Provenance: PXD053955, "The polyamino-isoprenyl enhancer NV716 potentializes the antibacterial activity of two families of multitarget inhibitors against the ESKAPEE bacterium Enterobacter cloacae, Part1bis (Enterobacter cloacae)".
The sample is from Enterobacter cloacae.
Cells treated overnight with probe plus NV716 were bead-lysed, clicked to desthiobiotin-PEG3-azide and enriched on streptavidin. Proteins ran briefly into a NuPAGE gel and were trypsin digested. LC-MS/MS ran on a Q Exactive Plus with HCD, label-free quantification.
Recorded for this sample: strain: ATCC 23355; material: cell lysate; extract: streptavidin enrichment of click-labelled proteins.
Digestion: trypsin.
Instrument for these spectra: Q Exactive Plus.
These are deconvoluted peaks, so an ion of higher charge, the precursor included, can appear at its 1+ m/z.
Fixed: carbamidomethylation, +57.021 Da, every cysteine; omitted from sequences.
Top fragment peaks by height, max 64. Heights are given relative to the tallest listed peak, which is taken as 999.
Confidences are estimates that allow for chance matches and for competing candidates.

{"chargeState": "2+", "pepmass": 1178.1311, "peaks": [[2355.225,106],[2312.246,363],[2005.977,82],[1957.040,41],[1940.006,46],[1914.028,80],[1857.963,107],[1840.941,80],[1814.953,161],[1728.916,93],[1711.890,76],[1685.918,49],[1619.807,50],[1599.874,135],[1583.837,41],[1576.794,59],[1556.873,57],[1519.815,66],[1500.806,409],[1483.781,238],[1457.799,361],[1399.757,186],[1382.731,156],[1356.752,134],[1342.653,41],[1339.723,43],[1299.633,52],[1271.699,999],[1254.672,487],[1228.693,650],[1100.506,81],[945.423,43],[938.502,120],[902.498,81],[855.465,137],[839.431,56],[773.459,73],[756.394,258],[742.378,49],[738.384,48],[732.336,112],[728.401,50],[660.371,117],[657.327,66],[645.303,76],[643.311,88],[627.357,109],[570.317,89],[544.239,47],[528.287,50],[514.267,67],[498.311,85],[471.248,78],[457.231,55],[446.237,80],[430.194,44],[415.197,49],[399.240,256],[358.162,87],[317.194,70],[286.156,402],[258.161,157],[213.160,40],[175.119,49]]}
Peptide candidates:
* WVIVEEVTQPTK[Carbamyl]EITLEAAR: 0.85
Elemental formula: C105H171N27O34
Calculated monoisotopic mass: 2354.2482 Da
Precursor mass error: -0.2 ppm
Explained intensity: 62%
Backbone bonds with an ion: 14 of 19
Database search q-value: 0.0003
Neutral mass: 2354.248 Da
Residues the ladder does not order: W1-V2, P10-K12, T15-L16
Fragment annotation:
m/z 1271.699: y11
m/z 1254.672: y11-NH3
m/z 1500.806: y13
m/z 286.156: b2
m/z 756.394: b6
m/z 399.240: b3
m/z 1483.781: y13-NH3
m/z 1399.757: y12
m/z 258.161: a2
m/z 1382.731: y12-NH3
m/z 855.465: b7
m/z 1599.874: y14
m/z 938.502: b8-H2O
m/z 660.371: y6
m/z 627.357: b5
m/z 1857.963: y16
m/z 1728.916: y15
m/z 358.162: int VEE
m/z 498.311: b4
m/z 902.498: y8
m/z 446.237: y4
m/z 1840.941: y16-NH3
m/z 471.248: int IVEE
m/z 1711.890: y15-NH3
m/z 773.459: y7
m/z 317.194: y3
m/z 457.231: int VEEV
m/z 728.401: a6
m/z 175.119: y1
m/z 738.384: b6-H2O
m/z 1940.006: y17-NH3
m/z 1957.040: y17
m/z 213.160: int VI